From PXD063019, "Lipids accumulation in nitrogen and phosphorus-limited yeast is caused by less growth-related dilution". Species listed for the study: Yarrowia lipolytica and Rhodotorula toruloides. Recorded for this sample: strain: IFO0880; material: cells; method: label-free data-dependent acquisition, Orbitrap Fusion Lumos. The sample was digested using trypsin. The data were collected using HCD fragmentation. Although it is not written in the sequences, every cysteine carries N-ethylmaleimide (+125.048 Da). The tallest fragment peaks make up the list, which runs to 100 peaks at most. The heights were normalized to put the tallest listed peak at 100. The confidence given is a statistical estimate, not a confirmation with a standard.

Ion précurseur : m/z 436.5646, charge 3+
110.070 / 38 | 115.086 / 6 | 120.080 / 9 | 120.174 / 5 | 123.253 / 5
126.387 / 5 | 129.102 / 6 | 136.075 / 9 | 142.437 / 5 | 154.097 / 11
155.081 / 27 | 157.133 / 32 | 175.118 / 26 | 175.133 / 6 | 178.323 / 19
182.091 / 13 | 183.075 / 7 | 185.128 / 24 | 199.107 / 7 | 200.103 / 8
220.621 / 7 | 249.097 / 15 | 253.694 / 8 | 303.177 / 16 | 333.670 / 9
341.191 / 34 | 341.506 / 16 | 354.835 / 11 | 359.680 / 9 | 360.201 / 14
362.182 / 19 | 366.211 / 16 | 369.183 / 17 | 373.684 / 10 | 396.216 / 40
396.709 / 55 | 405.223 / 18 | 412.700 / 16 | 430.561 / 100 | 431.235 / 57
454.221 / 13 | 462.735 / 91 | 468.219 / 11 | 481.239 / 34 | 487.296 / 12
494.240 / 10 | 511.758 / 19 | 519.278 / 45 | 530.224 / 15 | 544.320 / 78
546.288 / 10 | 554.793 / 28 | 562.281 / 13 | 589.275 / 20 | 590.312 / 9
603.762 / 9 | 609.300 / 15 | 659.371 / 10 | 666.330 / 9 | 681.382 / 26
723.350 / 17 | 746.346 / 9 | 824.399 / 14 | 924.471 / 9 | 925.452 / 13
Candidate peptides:
#1 QAALDQHIQQR [confident, 99%]
Calculated mass: 1306.6742 Da; Backbone bonds with an ion: 10 of 10; Neutral mass: 1306.672 Da; Order taken from the database: none
Labelled peaks: 430.56 (prec-H2O+++); 462.74 (y7++); 544.32 (y4); 431.24 (y3); 396.71 (y6-NH3++); 519.28 (y8++); 110.07 (immonium H); 341.19 (y5++); 481.24 (b5-H2O); 157.13 (AL-CO internal); 554.79 (y9++); 175.12 (y1); 681.38 (y5); 185.13 (AL internal); 405.22 (y6++); 366.21 (b4-H2O); 303.18 (y2); 609.30 (b6-H2O); 454.22 (y7-NH3++); 182.09 (b2-H2O); 373.68 (b7-H2O++); 546.29 (y9-NH3++); 924.47 (y7); 590.31 (y10++); 200.10 (b2); 183.08 (b2-NH3)